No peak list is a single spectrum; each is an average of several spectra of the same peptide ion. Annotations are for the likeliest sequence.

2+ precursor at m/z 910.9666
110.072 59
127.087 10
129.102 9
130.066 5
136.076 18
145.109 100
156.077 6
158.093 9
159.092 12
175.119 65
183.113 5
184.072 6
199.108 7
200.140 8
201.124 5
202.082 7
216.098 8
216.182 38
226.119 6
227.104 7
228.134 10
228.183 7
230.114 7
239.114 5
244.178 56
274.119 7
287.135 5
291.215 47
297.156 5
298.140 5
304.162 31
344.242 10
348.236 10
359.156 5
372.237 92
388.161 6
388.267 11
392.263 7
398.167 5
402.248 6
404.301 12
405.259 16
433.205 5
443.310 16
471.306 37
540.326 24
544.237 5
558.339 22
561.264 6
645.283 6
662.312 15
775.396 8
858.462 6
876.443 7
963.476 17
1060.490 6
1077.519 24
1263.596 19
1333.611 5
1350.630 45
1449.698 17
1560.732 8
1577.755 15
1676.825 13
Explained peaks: 145.109 is cleaved tag; 372.237 is b2; 175.119 is y1; 244.178 is b1; 1350.630 is y11; 216.182 is a1; 471.306 is b3; 304.162 is y2; 1077.519 is y9; 540.326 is b4-H2O; 558.339 is b4; 1263.596 is y10; 963.476 is y8; 1449.698 is y12; 443.310 is a3; 662.312 is y5; 1577.755 is y13; 159.092 is W immonium; 344.242 is a2; 228.134 is internal QV; 158.093 is y1-NH3; 200.140 is internal QV-CO; 775.396 is y6; 1560.732 is y13-NH3; 876.443 is y7; 202.082 is internal NS; 274.119 is internal SW; 230.114 is internal TQ; 561.264 is y4; 1060.490 is y9-NH3; 645.283 is y5-NH3; 184.072 is internal NS-H2O; 388.161 is internal SWN; 858.462 is b6; 433.205 is y3; 359.156 is internal TQE; 544.237 is y4-NH3; 287.135 is y2-NH3; 1333.611 is y11-NH3
ID: (+144.10)-VQVSWNSTITQEER
Probability: 99%
Elemental formula: C75[13C]3H125N22[15N]O27 | Calculated mass: 1819.9186 Da | Explained intensity: 73% | Bond coverage: 13 of 13 | From protein: P-type sodium-transporting ATPase4 (ATP4, A0A143ZZK9) | Location: 674-687 | Species: Plasmodium falciparum

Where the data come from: Species of origin: Plasmodium falciparum. Fragmentation type: HCD.